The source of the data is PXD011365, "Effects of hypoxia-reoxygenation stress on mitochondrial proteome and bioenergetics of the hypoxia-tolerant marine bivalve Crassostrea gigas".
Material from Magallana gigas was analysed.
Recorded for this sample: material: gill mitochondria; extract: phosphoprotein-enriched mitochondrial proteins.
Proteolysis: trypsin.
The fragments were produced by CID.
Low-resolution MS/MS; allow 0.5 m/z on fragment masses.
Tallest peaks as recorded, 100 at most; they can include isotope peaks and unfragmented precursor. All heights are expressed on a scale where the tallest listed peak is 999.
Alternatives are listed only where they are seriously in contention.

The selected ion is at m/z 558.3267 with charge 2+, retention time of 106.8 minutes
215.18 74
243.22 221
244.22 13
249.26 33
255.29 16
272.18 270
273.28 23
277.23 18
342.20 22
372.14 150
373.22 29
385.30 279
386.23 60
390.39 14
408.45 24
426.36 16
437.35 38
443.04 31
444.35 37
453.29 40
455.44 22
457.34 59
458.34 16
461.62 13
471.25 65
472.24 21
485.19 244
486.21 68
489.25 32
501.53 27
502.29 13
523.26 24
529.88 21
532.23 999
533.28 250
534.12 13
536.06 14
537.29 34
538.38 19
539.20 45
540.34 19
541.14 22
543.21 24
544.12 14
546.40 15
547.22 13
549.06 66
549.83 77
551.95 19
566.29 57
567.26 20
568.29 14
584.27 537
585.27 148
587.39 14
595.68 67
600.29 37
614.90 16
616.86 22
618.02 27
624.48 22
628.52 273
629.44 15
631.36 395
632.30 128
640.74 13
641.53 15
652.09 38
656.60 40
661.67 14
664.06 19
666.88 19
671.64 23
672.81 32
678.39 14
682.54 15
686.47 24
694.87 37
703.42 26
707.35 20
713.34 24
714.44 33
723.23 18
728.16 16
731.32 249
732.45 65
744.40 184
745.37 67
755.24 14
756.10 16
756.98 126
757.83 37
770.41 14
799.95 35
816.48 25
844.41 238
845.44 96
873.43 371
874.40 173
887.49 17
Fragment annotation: 532.23 = y4, 584.27 = b5, 631.36 = y5, 873.43 = y7, 385.30 = y3, 272.18 = y2, 533.28 = y4 isotope, 731.32 = b6, 485.19 = b4, 844.41 = b7, 243.22 = b2, 744.40 = y6, 874.40 = y7 isotope, 372.14 = b3, 585.27 = b5 isotope, 632.30 = y5 isotope, 845.44 = b7 isotope, 215.18 = a2, 486.21 = b4 isotope, 745.37 = y6 isotope, 732.45 = b6 isotope, 386.23 = y3 isotope, 566.29 = b5-H2O, 373.22 = b3 isotope, 713.34 = b6-H2O, 567.26 = b5-H2O isotope
Possible sequences:
#1 LEELVFIPR - high, 99%
Chemical formula: C53H86N12O14 | Calculated mass: 1114.6386 Da | Precursor mass error: +0.2 ppm | Explained intensity: 71% | Bonds covered: 6 of 8 | Order taken from the database: L1-E2, P8-R9